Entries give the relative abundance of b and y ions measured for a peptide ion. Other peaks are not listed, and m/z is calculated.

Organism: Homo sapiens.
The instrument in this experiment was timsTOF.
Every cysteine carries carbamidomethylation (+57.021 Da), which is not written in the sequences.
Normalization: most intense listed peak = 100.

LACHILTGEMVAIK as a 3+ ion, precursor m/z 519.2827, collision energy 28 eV
260.197,30.27 <y_2>
298.155,71.58 <b_5^2+>
424.731,47.71 <y_8^2+>
430.302,53.22 <y_4>
482.218,64.21 <b_4>
561.343,91.75 <y_5>
595.302,33.94 <b_5>
606.344,100.00 <y_11^2+>
690.385,8.26 <y_6>
708.386,54.15 <b_6>
721.878,50.44 <y_13^2+>
747.407,24.77 <y_7>
848.455,53.22 <y_8>
866.455,33.94 <b_8>
961.539,22.02 <y_9>
995.498,62.40 <b_9>
1126.538,45.87 <b_10>

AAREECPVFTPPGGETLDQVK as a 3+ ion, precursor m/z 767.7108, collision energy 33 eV
407.679,20.86 <b_7^2+>
428.225,9.30 <b_4>
457.213,13.43 <b_8^2+>
489.267,11.98 <y_4>
522.272,16.53 <y_10^2+>
530.748,22.73 <b_9^2+>
570.798,100.00 <y_11^2+>
581.271,26.44 <b_10^2+>
602.351,2.07 <y_5>
621.322,15.49 <y_12^2+>
629.798,20.04 <b_11^2+>
694.856,14.05 <y_13^2+>
703.398,9.09 <y_6>
717.298,11.98 <b_6>
832.441,5.58 <y_7>
889.463,15.70 <y_8>
913.420,15.49 <b_8>
946.484,11.98 <y_9>
1043.537,8.26 <y_10>
1060.488,11.36 <b_9>
1140.589,10.74 <y_11>
1161.536,14.26 <b_10>
1241.637,11.98 <y_12>
1388.706,12.81 <y_13>

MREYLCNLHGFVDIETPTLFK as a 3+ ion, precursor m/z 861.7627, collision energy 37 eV
605.366,7.76 <y_5>
609.281,23.28 <b_9^2+>
637.792,76.71 <b_10^2+>
711.326,100.00 <b_11^2+>
752.396,92.24 <y_13^2+>
760.860,54.30 <b_12^2+>
818.374,70.70 <b_13^2+>
835.456,78.47 <y_7>
853.370,39.65 <b_6>
865.959,7.76 <y_15^2+>
874.916,54.30 <b_14^2+>
948.540,62.06 <y_8>
967.412,48.27 <b_7>
989.961,57.76 <b_16^2+>
1002.517,50.88 <y_17^2+>
1063.567,57.76 <y_9>
1080.496,33.62 <b_8>
1089.011,67.24 <b_18^2+>
1162.635,29.32 <y_10>
1217.555,34.47 <b_9>
1366.725,29.32 <y_12>

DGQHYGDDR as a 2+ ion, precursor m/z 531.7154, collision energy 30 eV
290.146,83.01 <y_2>
405.173,42.19 <y_3>
462.194,73.49 <y_4>
601.237,49.66 <b_5>
625.258,100.00 <y_5>
762.317,17.00 <y_6>
773.285,22.45 <b_7>
888.312,29.25 <b_8>
947.397,23.80 <y_8>

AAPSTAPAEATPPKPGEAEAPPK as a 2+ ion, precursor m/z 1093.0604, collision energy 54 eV
341.218,80.42 <y_3>
412.255,100.00 <y_4>
428.214,80.42 <b_5>
499.251,100.00 <b_6>
541.298,61.96 <y_5>
612.335,21.74 <y_6>
667.341,51.07 <b_8>
796.384,9.78 <b_9>
867.421,73.93 <b_10>
895.452,82.62 <y_9>
968.468,59.77 <b_11>
1217.652,69.58 <y_12>
1318.700,39.14 <y_13>

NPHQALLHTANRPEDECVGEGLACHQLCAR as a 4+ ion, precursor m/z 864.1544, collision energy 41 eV
246.156,39.67 <y_2>
406.187,44.63 <y_3>
472.713,48.75 <y_7^2+>
508.232,79.35 <y_8^2+>
519.271,71.09 <y_4>
647.329,65.28 <y_5>
661.342,58.69 <b_6>
774.426,29.76 <b_7>
784.388,24.79 <y_6>
944.419,7.44 <y_7>
1015.456,100.00 <y_8>
1083.569,7.44 <b_10>
1185.562,52.05 <y_10>

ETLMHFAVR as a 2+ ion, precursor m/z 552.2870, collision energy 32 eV
345.224,29.66 <y_3>
492.293,67.04 <y_4>
629.352,96.68 <y_5>
760.392,100.00 <y_6>
873.476,75.83 <y_7>
974.524,23.07 <y_8>

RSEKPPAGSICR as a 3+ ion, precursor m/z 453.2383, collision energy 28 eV
335.150,60.01 <y_2>
373.183,17.14 <b_3>
501.278,60.69 <b_4>
535.266,45.00 <y_4>
592.287,42.85 <y_5>
592.298,52.88 <b_11^2+>
663.324,32.15 <y_6>
760.377,100.00 <y_7>
857.430,25.00 <y_8>

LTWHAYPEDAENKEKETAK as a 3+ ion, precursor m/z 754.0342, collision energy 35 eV
499.740,73.63 <b_8^2+>
538.277,31.81 <b_4>
557.254,56.35 <b_9^2+>
576.335,48.19 <y_5>
609.314,20.00 <b_5>
714.315,61.82 <b_12^2+>
744.862,51.81 <y_13^2+>
772.378,22.73 <b_6>
826.394,52.73 <y_14^2+>
861.913,100.00 <y_15^2+>
930.442,51.81 <y_16^2+>
971.453,50.00 <b_16^2+>
1113.500,45.46 <b_9>

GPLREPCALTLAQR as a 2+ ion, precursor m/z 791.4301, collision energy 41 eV
268.166,100.00 <b_3>
424.267,68.16 <b_4>
553.309,81.84 <b_5>
588.346,36.35 <y_5>
994.514,67.04 <b_9>
1029.551,47.73 <y_9>
1095.562,53.42 <b_10>
1158.594,32.96 <y_10>

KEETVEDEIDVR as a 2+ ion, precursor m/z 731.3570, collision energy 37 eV
258.145,25.95 <b_2>
274.187,28.25 <y_2>
387.187,45.04 <b_3>
488.235,36.65 <b_4>
587.304,54.20 <b_5>
631.341,100.00 <y_5>
716.346,67.92 <b_6>
746.368,58.79 <y_6>
831.373,39.70 <b_7>
875.411,68.70 <y_7>
974.479,16.03 <y_8>
1073.500,22.90 <b_9>
1075.527,29.76 <y_9>
1188.527,8.40 <b_10>
1204.569,54.20 <y_10>
1287.595,22.90 <b_11>
1333.612,32.06 <y_11>